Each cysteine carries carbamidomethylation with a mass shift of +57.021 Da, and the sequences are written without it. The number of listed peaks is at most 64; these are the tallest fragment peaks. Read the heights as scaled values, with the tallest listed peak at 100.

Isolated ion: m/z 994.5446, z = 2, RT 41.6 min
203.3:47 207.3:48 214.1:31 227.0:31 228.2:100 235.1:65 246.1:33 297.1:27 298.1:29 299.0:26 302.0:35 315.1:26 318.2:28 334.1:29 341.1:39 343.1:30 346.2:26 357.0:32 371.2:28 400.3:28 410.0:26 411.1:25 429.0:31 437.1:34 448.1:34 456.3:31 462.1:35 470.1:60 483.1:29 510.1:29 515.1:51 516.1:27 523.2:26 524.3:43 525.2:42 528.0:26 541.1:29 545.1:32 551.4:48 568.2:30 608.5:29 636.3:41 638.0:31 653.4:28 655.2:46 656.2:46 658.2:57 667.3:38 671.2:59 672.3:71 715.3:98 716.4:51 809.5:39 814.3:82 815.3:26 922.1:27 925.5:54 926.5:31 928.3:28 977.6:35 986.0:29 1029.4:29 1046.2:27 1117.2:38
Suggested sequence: LNLSNLPSSHPVTIGPDVK
How sure: 0.90
PTMs: none
Formula: C88H146N24O28
Theoretical neutral mass: 1987.0738 Da
Precursor error: +0.4 ppm
Backbone bonds with an ion: 5 of 18
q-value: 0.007
Organism: Bacillus subtilis
What each peak is:
m/z 228.2: b2 or y2-H2O
m/z 925.5: y9
m/z 515.1: y5
m/z 655.2: b6
m/z 341.1: b3
m/z 667.3: y13++
m/z 246.1: y2
m/z 343.1: y3-H2O
m/z 410.0: b4-H2O

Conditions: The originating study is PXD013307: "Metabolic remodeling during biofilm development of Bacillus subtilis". Organism: Bacillus subtilis subsp. subtilis NCIB 3610 = ATCC 6051 = DSM 10. Recorded for this sample: strain: NCIB 3610; material: pellicle biofilm cells; time: 28 h. Proteins were digested with trypsin. Peptides were fragmented with HCD. MS2 resolution: low (0.5 m/z tolerance).